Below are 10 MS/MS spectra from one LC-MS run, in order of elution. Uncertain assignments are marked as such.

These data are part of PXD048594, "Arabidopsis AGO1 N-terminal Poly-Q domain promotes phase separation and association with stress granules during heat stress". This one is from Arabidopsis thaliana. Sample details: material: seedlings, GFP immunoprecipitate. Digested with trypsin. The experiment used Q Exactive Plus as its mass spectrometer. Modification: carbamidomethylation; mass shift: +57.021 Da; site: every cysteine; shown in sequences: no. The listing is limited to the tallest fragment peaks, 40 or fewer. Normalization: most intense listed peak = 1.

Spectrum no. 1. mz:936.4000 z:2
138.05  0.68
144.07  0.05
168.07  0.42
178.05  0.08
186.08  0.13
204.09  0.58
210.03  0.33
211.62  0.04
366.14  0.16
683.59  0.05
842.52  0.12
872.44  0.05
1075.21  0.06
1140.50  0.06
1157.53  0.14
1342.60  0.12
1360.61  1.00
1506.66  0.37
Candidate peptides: no confident match
Observed mass: 1870.785 Da

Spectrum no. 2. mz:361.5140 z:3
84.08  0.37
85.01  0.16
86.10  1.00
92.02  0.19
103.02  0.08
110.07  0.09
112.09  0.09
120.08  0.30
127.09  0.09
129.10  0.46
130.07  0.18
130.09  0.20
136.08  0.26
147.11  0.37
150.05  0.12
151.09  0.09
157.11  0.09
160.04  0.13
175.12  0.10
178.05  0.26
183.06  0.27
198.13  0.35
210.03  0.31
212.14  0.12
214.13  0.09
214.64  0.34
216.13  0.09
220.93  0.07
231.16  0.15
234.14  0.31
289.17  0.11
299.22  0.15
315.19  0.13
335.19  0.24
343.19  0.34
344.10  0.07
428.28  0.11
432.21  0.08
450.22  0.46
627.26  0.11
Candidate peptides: no reliable match
Observed mass: 1081.520 Da

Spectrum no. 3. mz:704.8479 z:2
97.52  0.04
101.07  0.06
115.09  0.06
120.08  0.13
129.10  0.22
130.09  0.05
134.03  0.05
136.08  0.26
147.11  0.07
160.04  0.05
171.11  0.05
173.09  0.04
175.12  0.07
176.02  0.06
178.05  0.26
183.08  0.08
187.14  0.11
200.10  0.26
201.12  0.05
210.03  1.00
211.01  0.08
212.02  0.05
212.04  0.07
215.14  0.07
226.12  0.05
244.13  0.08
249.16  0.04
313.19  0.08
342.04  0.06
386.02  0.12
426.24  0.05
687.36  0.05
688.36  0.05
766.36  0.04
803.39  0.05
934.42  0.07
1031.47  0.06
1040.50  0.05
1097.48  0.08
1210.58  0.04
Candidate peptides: unidentified
Observed mass: 1407.681 Da

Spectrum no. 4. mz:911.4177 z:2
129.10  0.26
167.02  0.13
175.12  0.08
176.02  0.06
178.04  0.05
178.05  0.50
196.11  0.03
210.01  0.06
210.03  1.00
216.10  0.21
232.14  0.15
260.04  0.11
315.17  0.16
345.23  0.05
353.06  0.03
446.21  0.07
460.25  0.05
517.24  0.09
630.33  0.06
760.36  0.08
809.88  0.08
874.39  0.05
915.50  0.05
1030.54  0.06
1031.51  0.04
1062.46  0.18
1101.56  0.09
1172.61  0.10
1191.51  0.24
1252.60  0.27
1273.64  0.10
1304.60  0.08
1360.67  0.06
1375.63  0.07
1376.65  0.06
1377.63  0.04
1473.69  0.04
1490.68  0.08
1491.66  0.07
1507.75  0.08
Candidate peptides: not identified
Observed mass: 1820.821 Da
A peptide near this m/z would explain some peaks: SQVFSTAADNQTQVGIR (2+, m/z 911.46): 175.12 (y(1)+); 216.10 (b(2)+); 315.17 (b(3)+); 345.23 (y(3)+); 915.50 (y(8)+); 1101.56 (y(10)+); 1172.61 (y(11)+); 1273.64 (y(12)+); 1507.75 (y(14)+)

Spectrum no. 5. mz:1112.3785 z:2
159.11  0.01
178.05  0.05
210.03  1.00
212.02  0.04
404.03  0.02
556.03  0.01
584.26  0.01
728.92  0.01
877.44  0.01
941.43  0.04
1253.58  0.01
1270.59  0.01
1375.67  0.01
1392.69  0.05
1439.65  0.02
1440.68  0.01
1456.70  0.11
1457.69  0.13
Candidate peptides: not identified
Observed mass: 2222.742 Da

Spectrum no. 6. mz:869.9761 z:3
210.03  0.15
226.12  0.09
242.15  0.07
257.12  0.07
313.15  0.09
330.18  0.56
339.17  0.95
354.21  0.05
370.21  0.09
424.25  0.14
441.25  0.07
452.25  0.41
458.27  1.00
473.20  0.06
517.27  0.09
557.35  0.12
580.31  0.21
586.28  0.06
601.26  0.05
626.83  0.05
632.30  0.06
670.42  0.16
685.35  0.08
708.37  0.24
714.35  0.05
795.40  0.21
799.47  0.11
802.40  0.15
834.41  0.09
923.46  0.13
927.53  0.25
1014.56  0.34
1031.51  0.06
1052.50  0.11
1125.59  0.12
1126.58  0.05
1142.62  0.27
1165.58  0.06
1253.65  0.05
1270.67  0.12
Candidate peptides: none found
Observed mass: 2606.906 Da

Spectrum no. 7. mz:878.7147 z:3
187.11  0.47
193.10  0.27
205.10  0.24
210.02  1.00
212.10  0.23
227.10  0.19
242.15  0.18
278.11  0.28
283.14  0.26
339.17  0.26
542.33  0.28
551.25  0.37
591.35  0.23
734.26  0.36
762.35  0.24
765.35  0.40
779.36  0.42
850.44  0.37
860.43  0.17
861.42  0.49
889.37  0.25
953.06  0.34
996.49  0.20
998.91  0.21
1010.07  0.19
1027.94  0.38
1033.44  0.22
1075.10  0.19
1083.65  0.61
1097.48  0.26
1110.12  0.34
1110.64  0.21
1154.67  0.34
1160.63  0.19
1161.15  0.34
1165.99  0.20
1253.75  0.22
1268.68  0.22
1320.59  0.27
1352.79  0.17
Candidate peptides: not identified
Observed mass: 2633.122 Da

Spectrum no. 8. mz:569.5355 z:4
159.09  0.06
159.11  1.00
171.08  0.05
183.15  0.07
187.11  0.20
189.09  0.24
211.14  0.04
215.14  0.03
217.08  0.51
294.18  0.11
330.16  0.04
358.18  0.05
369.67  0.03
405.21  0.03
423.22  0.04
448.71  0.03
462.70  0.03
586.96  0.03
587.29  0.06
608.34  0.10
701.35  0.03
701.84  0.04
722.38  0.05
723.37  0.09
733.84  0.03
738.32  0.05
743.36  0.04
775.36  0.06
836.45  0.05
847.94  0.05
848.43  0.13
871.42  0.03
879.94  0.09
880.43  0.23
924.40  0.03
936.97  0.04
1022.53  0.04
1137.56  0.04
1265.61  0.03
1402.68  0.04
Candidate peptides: no confident match
Observed mass: 2274.113 Da

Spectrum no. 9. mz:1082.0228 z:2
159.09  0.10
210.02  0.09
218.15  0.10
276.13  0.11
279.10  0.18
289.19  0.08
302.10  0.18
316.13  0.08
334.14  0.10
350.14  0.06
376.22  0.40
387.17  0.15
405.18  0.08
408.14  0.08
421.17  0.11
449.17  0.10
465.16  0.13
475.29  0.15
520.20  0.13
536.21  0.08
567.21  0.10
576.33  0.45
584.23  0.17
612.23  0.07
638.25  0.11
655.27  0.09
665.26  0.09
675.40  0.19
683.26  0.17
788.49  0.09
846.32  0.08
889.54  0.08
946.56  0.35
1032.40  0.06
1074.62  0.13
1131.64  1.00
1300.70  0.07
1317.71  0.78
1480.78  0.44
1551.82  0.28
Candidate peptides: no reliable match
Observed mass: 2162.031 Da

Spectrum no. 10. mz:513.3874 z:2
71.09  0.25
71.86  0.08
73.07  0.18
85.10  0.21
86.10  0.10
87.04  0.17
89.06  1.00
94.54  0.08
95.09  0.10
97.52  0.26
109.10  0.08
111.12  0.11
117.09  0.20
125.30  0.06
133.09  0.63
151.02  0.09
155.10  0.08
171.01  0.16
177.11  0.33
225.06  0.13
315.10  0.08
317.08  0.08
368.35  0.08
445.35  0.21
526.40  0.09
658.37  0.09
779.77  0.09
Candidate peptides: no confident match
Observed mass: 1024.760 Da